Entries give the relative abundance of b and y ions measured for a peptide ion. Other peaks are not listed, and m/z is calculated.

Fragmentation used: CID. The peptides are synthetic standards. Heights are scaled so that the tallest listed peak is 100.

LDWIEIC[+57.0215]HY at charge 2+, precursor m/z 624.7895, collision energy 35
(1135.488,4) = y8
(1067.498,18) = b8
(1020.461,33) = y7
(930.439,5) = b7
(834.381,41) = y6
(770.408,18) = b6
(721.297,100) = y5
(657.324,25) = b5
(592.255,48) = y4
(568.247,5) = y8^2+
(534.253,32) = b8^2+
(528.282,28) = b4
(510.734,54) = y7^2+
(479.171,34) = y3
(415.198,39) = b3
(319.140,6) = y2
(229.118,8) = b2
(182.081,3) = y1

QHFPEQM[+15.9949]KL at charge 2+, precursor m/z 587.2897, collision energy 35
(1045.514,1) = y8
(1042.477,2) = b8
(914.383,6) = b7
(908.455,62) = y7
(767.347,3) = b6
(761.386,88) = y6
(664.333,3) = y5
(639.289,5) = b5
(535.291,16) = y4
(523.260,20) = y8^2+
(521.742,100) = b8^2+
(510.246,5) = b4
(457.695,7) = b7^2+
(454.731,12) = y7^2+
(413.193,29) = b3
(407.232,6) = y3
(266.125,14) = b2
(260.197,8) = y2
(255.627,1) = b4^2+

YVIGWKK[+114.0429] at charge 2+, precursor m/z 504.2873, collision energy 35
(747.419,66) = b6
(745.436,7) = y5
(632.351,8) = y4
(619.324,13) = b5
(575.330,7) = y3
(433.245,2) = b4
(422.756,2) = y6^2+
(389.251,100) = y2
(376.223,9) = b3
(374.213,4) = b6^2+
(373.221,6) = y5^2+
(316.679,1) = y4^2+
(263.139,6) = b2
(261.156,91) = y1